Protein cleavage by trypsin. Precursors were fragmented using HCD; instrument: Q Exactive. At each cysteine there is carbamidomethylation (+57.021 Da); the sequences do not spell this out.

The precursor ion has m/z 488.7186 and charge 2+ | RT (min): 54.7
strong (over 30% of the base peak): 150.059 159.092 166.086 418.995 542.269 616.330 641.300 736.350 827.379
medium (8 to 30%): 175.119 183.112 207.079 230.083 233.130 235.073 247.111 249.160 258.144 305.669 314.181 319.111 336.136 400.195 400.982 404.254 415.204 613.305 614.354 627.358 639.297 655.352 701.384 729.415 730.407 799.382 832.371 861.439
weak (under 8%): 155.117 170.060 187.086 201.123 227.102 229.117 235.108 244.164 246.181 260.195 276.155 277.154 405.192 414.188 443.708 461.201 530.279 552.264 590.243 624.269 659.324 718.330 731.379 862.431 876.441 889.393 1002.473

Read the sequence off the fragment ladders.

The 2+ precursor at m/z 488.7186 corresponds to a neutral mass of 975.423 Da.

y ions: C-terminus first, starting mass water plus a proton (19.018):
y1 150.059: +131.041 = M
y2 336.136: +186.077 = W
y(n) 718.330: +382.194 = an open gap
y(n) 832.371: +114.041 = N
y(n) 889.393: +57.022 = G
Remainder from the last y ion to MH+: 87.04 = S

b ladder, read from the N-terminal end, beginning with a proton (1.007):
b(n) 415.204: +414.197 = an open gap
b(n) 641.300: +226.096 = a gap that may be E + P (this step gives no order)
b(n) 827.379: +186.079 = W
Interval from the last b ion to the full peptide (MH+ less H2O): 131.04 = M

Joining the ladders at b 415.204 and y 718.330: 156.10 = R

The steps fix SGNR{226.096}WM, where a mass stands for residues that they leave open.

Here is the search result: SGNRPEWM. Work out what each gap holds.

PE accounts for the 226.096 gap (calc. 226.095).
Calculated mass 975.423 Da; observed 975.423 Da.

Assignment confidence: firm
Labelled peaks: y1 150.059, immonium W 159.092, y2 336.136, b7-H2O++ 405.192, b7++ 414.188, b4 415.204, a6 613.305, b6-NH3 624.269, b6 641.300, y5 718.330, a7 799.382, b7 827.379, y6 832.371, y7 889.393